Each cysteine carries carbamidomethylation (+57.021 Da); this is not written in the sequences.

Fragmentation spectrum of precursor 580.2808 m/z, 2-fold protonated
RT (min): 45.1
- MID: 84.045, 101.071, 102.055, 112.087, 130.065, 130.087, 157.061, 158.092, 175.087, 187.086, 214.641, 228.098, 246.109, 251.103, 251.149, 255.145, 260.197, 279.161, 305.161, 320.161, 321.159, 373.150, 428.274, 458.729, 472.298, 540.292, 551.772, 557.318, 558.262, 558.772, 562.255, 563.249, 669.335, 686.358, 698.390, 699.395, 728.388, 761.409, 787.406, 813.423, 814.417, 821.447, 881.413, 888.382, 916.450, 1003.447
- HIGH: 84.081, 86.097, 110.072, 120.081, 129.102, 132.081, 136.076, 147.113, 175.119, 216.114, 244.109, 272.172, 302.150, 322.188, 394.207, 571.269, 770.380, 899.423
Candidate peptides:
  GWETEERPR: 0.99
Theoretical neutral mass: 1158.5418 Da
Bond coverage: 8 of 8
Source protein: Peroxiredoxin-4 (PRDX4, Q13162)
Species: Homo sapiens
Residues the ladder does not order: none
Peak labels: [(244.109, "b2"), (175.119, "y1"), (216.114, "a2"), (394.207, "y6^2+"), (770.380, "y6-17"), (272.172, "y2"), (899.423, "y7-17"), (571.269, "p-18^2+"), (279.161, "y4^2+"), (428.274, "y3"), (787.406, "y6"), (84.045, "imm(E-18)"), (557.318, "y4"), (916.450, "y7"), (112.087, "imm(R-17)"), (669.335, "y5-17"), (888.382, "b7"), (458.729, "y7^2+"), (102.055, "imm(E)"), (540.292, "y4-17"), (158.092, "y1-17"), (373.150, "b3"), (551.772, "y8^2+"), (686.358, "y5"), (255.145, "y2-17")]

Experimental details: Organism of origin: Homo sapiens. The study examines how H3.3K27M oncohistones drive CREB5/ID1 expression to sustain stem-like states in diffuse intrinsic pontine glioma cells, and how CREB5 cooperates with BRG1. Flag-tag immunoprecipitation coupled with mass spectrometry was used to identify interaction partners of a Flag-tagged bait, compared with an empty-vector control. Experimental condition: material: anti-Flag immunoprecipitate from whole-cell lysate; extract: Flag affinity pull-down, SDS-PAGE gel bands. Digestion enzyme: trypsin. The peptide ions were fragmented by HCD; the mass spectrometer was Q Exactive HF.